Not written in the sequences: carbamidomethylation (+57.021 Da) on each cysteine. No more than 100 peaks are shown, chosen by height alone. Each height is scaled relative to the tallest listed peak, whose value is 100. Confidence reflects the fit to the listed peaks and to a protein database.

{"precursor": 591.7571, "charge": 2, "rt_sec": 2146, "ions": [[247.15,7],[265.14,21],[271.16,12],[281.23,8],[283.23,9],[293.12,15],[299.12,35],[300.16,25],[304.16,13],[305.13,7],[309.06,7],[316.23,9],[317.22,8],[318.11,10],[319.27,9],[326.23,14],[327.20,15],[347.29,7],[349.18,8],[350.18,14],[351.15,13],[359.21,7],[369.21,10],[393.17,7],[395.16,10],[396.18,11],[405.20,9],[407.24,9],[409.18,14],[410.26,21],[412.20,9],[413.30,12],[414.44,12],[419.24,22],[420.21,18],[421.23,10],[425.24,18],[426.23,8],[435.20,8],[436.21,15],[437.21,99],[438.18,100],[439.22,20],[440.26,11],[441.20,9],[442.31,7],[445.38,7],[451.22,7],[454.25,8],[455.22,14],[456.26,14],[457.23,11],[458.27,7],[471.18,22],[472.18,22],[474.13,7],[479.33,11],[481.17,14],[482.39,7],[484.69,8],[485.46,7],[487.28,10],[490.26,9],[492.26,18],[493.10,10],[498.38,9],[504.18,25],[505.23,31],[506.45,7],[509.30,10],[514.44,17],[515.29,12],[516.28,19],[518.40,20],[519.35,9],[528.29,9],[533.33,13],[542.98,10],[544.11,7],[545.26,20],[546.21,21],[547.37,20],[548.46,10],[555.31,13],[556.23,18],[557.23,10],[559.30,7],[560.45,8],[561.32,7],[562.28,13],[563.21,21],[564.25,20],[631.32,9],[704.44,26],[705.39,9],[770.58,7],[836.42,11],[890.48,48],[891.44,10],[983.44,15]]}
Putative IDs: {"YEGEWVEDR": "95%"}
PTMs: none; Chemical formula: C52H71N13O19; Calculated monoisotopic mass: 1181.4989 Da; Intensity explained: 14%; Cleavages seen: 5 of 8; Organism: Trypanosoma cruzi; Precursor neutral mass: 1181.500 Da; Stretches of unproven order: Y1-E2, E7-R9
Interpreted peaks: y3 = 419.24; y4 = 518.40; y5 = 704.44; y7 = 890.48; b2 = 293.12; b3 = 350.18; b4 = 479.33; a2 = 265.14; a4 = 451.22; y4 isotope = 519.35; y5 isotope = 705.39; y7 isotope = 891.44

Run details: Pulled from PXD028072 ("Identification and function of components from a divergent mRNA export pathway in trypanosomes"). The sample originates from Trypanosoma cruzi Dm28c. Experimental condition: strain: Dm28c; treatment: pull-down bait TceIF4AIII. enzyme=trypsin. The measurements were made on LTQ Orbitrap XL ETD. Expect fragment mass errors of up to 0.5 m/z.